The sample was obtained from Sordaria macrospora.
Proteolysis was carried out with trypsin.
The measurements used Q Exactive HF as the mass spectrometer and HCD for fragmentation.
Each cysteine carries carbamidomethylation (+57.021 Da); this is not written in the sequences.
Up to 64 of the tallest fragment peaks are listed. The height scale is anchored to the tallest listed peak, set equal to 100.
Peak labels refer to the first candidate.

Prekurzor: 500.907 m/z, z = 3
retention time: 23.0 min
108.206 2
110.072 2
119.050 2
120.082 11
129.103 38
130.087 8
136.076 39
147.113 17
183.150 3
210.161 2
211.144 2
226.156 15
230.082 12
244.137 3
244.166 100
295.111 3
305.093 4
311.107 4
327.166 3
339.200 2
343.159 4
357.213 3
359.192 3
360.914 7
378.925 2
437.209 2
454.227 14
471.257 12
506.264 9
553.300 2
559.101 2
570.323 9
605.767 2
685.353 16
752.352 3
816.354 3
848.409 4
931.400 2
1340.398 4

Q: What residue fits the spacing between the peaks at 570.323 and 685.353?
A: gap=115.030; residue=aspartate (D); residue mass=115.027

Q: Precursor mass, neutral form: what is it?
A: It is 1499.699 Da, since (m/z − 1.00728) × 3 gives that value.

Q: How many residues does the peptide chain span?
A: 12 residues in total.

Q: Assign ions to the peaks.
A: 147.113 -> y1, 244.166 -> y2, 359.192 -> y3, 506.264 -> y4, 816.354 -> y6, 931.400 -> y7, 357.213 -> b3, 471.257 -> b4, 570.323 -> b5, 685.353 -> b6, 848.409 -> b7, 129.103 -> y1-18, 130.087 -> y1-17, 226.156 -> y2-18, 210.161 -> b2-18, 211.144 -> b2-17, 339.200 -> b3-18, 454.227 -> b4-17, 553.300 -> b5-17, 295.111 -> M[Oxidation]F internal, 311.107 -> YM[Oxidation] internal, 343.159 -> VEN internal, 120.082 -> immonium F, 136.076 -> immonium Y

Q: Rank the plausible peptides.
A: KVENVDYM[Oxidation]FDPK
Confidence in the match: 99%

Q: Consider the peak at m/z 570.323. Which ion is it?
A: Assignment for m/z 570.323: b5, i.e. the first 5 residues (KVENV), charge 1+.

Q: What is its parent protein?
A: Isoleucine--tRNA ligase, cytoplasmic (SMACR_07812, A0A8S8ZH26), residues 670 to 681.

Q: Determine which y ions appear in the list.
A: y1, y2, y3, y4, y6 and y7.

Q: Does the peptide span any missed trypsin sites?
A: No cut occurred after K1, so the count is 1.